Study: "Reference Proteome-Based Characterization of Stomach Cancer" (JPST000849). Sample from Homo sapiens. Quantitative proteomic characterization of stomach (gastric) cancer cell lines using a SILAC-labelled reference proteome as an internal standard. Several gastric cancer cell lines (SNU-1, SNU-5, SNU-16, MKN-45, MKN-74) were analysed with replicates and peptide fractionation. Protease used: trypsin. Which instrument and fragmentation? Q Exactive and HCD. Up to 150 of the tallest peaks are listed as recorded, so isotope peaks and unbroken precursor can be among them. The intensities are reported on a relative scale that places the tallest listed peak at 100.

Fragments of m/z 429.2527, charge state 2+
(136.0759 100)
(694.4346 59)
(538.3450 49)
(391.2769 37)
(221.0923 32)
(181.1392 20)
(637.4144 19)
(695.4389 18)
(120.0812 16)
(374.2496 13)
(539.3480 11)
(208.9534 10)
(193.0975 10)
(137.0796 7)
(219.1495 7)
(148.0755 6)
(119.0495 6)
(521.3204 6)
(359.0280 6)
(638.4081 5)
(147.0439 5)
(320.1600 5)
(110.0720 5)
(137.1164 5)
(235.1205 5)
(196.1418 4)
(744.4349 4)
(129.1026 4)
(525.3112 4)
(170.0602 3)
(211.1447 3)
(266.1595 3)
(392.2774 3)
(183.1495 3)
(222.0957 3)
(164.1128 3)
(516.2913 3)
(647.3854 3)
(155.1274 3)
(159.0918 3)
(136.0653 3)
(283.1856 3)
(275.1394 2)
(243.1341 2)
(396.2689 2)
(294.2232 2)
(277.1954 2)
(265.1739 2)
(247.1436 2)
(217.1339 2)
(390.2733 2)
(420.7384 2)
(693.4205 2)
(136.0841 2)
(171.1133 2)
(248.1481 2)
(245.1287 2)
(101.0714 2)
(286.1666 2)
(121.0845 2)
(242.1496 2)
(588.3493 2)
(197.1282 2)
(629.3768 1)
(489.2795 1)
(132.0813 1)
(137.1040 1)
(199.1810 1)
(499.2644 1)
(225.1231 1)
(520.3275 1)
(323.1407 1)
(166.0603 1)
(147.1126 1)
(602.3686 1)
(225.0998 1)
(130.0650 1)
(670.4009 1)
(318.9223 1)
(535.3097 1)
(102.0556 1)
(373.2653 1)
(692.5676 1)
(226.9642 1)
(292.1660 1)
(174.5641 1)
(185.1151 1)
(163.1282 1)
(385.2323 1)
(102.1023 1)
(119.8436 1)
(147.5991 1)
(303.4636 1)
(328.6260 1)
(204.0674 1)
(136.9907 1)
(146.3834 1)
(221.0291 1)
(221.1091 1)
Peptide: YGVFPLR[Label:13C(6)] (prob. 99%)
Modifications: a heavy SILAC label on R7
Cleavages seen: 6 of 6
Observed mass: 856.491 Da
Ion assignments: y1 at 181.1392 | y2 at 294.2232 | y3 at 391.2769 | y4 at 538.3450 | y5 at 637.4144 | y6 at 694.4346 | b2 at 221.0923 | b3 at 320.1600 | y1-H2O at 163.1282 | y1-NH3 at 164.1128 | y2-NH3 at 277.1954 | y3-H2O at 373.2653 | y3-NH3 at 374.2496 | y4-NH3 at 521.3204 | a2 at 193.0975 | a3 at 292.1660 | p-NH3²⁺ at 420.7384 | internal PL-CO at 183.1495 | internal PL at 211.1447 | internal FP-CO at 217.1339 | internal VF-CO at 219.1495 | internal FP at 245.1287 | internal VF at 247.1436 | imm F at 120.0812 | imm Y at 136.0759 | imm F iso1 at 121.0845 | imm Y iso1 at 137.0796 | b2 iso1 at 222.0957 | y3 iso1 at 392.2774 | y4 iso1 at 539.3480 | y6 iso1 at 695.4389